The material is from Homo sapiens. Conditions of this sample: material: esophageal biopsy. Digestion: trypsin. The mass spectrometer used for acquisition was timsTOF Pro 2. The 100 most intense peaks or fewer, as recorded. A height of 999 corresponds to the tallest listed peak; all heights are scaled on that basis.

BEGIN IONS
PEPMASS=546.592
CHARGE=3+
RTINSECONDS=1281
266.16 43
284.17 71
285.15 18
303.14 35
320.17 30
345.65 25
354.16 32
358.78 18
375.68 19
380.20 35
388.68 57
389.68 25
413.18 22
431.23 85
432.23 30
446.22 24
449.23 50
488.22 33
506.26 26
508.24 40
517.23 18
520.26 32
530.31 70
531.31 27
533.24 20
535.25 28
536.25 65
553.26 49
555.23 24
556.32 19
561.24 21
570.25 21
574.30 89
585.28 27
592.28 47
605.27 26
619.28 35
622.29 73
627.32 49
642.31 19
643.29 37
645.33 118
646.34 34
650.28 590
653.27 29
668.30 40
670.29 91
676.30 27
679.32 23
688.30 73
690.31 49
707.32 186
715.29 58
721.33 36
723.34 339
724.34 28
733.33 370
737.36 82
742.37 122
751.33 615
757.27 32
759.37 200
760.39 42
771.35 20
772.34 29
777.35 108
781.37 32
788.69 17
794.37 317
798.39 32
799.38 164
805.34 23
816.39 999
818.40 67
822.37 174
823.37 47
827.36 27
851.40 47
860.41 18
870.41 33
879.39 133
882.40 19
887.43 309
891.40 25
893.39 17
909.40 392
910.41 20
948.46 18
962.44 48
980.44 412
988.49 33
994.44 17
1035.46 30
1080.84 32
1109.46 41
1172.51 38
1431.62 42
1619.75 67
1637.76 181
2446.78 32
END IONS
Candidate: YRESNTAGNDVFHK 0.99
Calculated monoisotopic mass: 1636.7594 Da
Share of listed intensity explained: 58%
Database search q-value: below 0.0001
Taxon: Homo sapiens
Measured neutral mass: 1636.754 Da
Residues whose order the peaks leave open: Y1-R2, E3-S4, H13-K14
Peak identities: y7 at 816.39, b6 at 751.33, b5 at 650.28, b6-H2O at 733.33, a6 at 723.34, y8 at 887.43, y6 at 759.37, prec at 1637.76, b7 at 822.37, y7-NH3 at 799.38, b8 at 879.39, y5 at 645.33, y3 at 431.23, a5 at 622.29, y2 at 284.17, y4 at 530.31, b4 at 536.25, y5-H2O at 627.32, b7 iso1 at 823.37, a8 at 851.40, y2-H2O at 266.16, y11-NH3 at 1172.51, y6++ at 380.20, b2-NH3 at 303.14, y5 iso1 at 646.34, y9 at 988.49, y8-NH3 at 870.41, b9-H2O++ at 488.22, y7-H2O at 798.39, b2 at 320.17, a6 iso1 at 724.34, y4 iso1 at 531.31, b7-NH3 at 805.34
Looks chimeric with: IADGYEQAAR (2+), giving y6 at 737.36, y7 at 794.37, y8 at 909.40, y9 at 980.44